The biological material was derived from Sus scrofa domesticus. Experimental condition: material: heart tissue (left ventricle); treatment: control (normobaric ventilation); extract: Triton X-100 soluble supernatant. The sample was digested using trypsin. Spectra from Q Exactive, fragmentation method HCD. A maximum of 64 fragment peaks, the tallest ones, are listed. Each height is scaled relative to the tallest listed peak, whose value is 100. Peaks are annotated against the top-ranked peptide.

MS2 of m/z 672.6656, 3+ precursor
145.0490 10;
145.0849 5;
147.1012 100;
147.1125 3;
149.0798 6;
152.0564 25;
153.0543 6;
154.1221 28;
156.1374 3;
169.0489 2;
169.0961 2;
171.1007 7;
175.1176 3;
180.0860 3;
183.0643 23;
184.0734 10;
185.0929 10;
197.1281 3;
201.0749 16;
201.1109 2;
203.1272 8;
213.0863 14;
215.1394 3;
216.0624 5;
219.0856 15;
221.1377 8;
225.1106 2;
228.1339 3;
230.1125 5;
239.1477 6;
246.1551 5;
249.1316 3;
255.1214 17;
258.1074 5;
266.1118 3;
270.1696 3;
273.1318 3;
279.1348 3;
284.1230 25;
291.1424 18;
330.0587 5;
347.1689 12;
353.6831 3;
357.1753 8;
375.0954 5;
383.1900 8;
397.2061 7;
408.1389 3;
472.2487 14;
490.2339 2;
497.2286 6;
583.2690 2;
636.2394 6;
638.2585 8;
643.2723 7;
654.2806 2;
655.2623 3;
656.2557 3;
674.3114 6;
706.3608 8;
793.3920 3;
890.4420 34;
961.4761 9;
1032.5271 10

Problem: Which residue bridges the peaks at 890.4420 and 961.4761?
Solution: A gap of 71.0341 fits alanine (A), residue mass 71.0371.

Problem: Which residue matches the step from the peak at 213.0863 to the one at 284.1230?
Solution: The two peaks differ by 71.0367; this matches alanine (A), residue mass 71.0371.

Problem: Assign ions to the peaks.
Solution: 175.1176 y1 | 246.1551 y2 | 472.2487 y4 | 706.3608 y6 | 353.6831 y6^2+ | 793.3920 y7 | 890.4420 y8 | 961.4761 y9 | 213.0863 b2 | 284.1230 b3 | 397.2061 b4 | 583.2690 b6 | 266.1118 b3-H2O | 185.0929 a2

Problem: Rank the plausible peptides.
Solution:
1. DPALDANSSLAAPSPHPEAR (prob. 99%)

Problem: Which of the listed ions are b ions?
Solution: b2, b3, b4 and b6.

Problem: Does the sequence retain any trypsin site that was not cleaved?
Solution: None.